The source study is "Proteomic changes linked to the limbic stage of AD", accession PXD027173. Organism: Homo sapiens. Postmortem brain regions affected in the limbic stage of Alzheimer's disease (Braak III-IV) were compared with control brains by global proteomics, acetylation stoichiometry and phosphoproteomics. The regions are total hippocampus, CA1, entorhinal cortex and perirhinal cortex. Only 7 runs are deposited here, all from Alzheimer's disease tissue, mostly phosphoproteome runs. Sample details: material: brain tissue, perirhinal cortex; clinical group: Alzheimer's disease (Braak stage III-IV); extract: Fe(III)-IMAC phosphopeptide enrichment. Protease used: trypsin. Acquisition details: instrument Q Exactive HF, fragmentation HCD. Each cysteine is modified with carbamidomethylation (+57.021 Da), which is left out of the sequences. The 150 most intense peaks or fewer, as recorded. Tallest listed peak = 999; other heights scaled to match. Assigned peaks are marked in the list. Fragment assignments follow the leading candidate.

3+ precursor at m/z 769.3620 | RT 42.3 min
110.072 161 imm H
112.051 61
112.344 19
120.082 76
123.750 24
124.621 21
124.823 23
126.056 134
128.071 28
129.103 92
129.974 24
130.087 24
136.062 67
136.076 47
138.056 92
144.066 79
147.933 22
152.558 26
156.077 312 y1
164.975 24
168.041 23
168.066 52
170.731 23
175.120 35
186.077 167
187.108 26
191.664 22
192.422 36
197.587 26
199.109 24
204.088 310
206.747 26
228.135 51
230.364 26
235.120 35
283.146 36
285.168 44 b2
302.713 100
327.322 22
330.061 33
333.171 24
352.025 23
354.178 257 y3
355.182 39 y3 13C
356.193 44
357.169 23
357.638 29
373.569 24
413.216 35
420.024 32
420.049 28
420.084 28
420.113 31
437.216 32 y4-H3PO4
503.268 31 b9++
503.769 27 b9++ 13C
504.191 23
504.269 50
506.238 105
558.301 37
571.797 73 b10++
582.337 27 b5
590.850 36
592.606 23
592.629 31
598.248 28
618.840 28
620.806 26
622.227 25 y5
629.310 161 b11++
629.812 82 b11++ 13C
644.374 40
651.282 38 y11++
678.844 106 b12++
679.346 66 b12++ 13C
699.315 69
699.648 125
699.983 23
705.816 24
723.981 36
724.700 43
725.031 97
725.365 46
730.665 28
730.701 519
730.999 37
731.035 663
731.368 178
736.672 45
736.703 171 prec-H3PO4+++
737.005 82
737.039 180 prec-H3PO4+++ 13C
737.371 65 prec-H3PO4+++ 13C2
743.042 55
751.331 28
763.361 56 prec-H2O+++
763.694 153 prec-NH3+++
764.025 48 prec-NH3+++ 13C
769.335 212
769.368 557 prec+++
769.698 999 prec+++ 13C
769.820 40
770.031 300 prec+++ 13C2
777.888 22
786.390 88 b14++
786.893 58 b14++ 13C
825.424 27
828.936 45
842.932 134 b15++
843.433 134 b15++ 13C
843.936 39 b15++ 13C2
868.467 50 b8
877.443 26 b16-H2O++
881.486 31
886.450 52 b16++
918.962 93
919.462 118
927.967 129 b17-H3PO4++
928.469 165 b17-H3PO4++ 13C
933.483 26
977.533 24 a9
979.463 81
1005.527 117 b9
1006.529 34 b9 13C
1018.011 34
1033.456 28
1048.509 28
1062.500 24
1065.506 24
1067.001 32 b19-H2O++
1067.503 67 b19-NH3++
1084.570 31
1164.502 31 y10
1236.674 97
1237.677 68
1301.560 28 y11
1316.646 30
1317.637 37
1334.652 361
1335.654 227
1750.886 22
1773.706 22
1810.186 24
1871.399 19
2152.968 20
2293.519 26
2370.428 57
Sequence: RQPSIASQHHDVTNIST(+79.97)PTH (prob. 0.90); or RQPSIASQHHDVTNIS(+79.97)TPTH (prob. 0.05)
PTMs: phosphorylation on T17
Elemental formula: C93H149N32O35P
Precursor error: +1.8 ppm
Explained intensity: 44%
Bonds covered: 12 of 19
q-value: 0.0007
Neutral mass: 2305.064 Da
Cleavage: one end was not made by the enzyme